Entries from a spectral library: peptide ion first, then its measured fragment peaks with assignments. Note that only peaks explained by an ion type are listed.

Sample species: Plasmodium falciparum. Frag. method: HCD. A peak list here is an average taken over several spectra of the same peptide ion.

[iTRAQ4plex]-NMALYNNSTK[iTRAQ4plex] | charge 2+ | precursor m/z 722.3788
136.08/158 <immonium Y>
145.11/506 <intact tag>
231.16/86 <a1>
259.15/505 <b1>
278.12/41 <internal YN>
291.22/842 <y1>
362.20/116 <a2>
390.19/446 <b2>
392.26/394 <y2>
433.24/172 <a3>
444.20/63 <b3-NH3>
461.23/1000 <b3>
479.30/371 <y3>
546.32/105 <a4>
574.32/592 <b4>
576.31/118 <y4-NH3>
593.34/308 <y4>
690.36/92 <y5-NH3>
707.38/461 <y5>
713.87/173 <p-NH3++>
737.38/118 <b5>
851.42/69 <b6>
852.43/78 <y6-H2O>
853.42/95 <y6-NH3>
870.45/611 <y6>
983.53/253 <y7>
1054.57/205 <y8>
Est. probability: 99%

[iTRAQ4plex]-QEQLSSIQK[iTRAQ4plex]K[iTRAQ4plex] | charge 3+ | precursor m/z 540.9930
145.11/266 <intact tag>
291.21/970 <y1>
337.72/129 <y3-NH3++>
402.78/205 <y4++>
446.30/171 <y5++>
489.81/337 <y6++>
530.27/379 <b3>
534.99/450 <p-H2O+++>
535.32/1000 <p-NH3+++>
546.35/265 <y7++>
563.41/258 <y2>
601.87/237 <y8-NH3++>
610.38/247 <y8++>
643.35/197 <b4>
674.91/450 <y9++>
691.47/141 <y3>
799.40/143 <b6-H2O>
978.61/191 <y6>
Est. probability: 99%

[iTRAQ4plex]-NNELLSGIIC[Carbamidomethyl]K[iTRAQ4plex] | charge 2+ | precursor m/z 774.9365
145.11/695 <intact tag>
259.15/324 <b1>
291.22/994 <y1>
373.20/188 <b2>
451.25/1000 <y2>
474.25/252 <a3>
502.24/956 <b3>
564.33/567 <y3>
615.33/779 <b4>
728.41/278 <b5>
734.44/356 <y5>
821.47/604 <y6>
872.46/162 <b7>
934.56/350 <y7>
1047.64/182 <y8>
Est. probability: 99%

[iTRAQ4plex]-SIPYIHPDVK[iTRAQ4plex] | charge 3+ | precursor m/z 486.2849
110.07/889 <immonium H>
136.08/107 <immonium Y>
145.11/359 <intact tag>
185.09/51 <internal PD-CO>
204.15/40 <a1>
213.09/107 <internal PD>
223.16/34 <internal IH-CO>
232.14/208 <b1>
233.13/82 <internal PY-CO>
235.12/38 <internal HP>
251.15/36 <internal IH>
261.12/127 <internal PY>
291.22/511 <y1>
301.69/162 <y4++>
317.23/69 <a2>
327.22/39 <b2-H2O>
345.23/456 <b2>
361.21/65 <y5-H2O++>
370.22/66 <y5++>
374.21/52 <internal IPY>
390.28/1000 <y2>
428.25/42 <b6++>
442.28/71 <b3>
488.29/32 <y3-NH3>
505.31/279 <y3>
556.82/69 <y8++>
577.35/184 <a4>
602.37/742 <y4>
605.34/585 <b4>
690.43/117 <a5>
718.43/212 <b5>
739.43/34 <y5>
Est. probability: 99%

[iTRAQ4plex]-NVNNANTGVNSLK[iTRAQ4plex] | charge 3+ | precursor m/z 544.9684
145.11/368 <intact tag>
259.15/165 <b1>
291.22/1000 <y1>
404.30/334 <y2>
472.27/110 <b3>
491.33/170 <y3>
586.31/229 <b4>
605.38/252 <y4>
657.35/177 <b5>
Est. probability: 99%

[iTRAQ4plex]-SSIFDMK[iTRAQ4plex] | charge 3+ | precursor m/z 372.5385
104.05/139 <immonium M>
145.11/163 <intact tag>
204.15/64 <a1>
232.14/245 <b1>
263.10/59 <internal FD>
291.18/118 <a2>
291.22/1000 <y1>
301.16/231 <b2-H2O>
319.18/626 <b2>
404.27/393 <a3>
414.25/152 <b3-H2O>
422.26/598 <y2>
432.26/368 <b3>
519.28/80 <y3-H2O>
537.29/185 <y3>
579.33/32 <b4>
694.36/53 <b5>
Est. probability: 99%